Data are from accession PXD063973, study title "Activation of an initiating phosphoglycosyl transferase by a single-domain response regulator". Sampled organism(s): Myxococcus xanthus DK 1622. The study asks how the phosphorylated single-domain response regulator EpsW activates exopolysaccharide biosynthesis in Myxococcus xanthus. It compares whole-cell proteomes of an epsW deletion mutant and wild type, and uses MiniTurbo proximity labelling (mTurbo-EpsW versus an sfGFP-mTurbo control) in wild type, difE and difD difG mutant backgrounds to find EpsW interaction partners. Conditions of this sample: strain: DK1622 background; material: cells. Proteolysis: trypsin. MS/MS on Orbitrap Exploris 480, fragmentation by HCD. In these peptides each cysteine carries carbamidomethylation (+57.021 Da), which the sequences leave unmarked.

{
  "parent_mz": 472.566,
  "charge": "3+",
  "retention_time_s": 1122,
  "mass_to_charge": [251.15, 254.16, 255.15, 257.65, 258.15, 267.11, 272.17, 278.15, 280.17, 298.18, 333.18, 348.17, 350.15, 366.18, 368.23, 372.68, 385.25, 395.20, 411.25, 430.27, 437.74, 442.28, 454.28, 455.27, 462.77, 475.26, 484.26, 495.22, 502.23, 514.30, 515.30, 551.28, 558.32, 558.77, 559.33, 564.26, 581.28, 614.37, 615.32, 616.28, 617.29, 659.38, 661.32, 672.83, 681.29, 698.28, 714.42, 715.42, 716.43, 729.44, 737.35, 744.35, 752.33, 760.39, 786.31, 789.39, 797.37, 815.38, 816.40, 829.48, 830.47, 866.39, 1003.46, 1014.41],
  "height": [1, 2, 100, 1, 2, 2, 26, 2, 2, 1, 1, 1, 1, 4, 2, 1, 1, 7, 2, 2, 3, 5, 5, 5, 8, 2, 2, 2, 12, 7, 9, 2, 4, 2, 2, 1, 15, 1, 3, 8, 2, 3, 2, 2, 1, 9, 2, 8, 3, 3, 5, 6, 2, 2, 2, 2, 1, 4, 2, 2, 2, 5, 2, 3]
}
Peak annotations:
- 502.23: y9 2+
- 616.28: y11 2+
- 866.39: y8
- 737.35: y7
- 558.77: y10 2+
- 672.83: y12 2+
- 551.28: y5
- 661.32: b6-H2O
- 1003.46: y9
- 333.18: y3
Proposed peptides: {"AIDIHEGEAFDAK": "fairly high"}
PTMs: none; Formula: C62H94N16O22; Share of listed intensity explained: 12%; Backbone bonds with an ion: 8 of 12; Protein match: YdhG-like domain-containing protein (MXAN_5406, Q1D1C0); Protein positions: 101-113; Protein's organism: Myxococcus xanthus; Measured neutral mass: 1414.676 Da; Order not fixed by the main ion series: G7-E8, A9-F10, D11-K13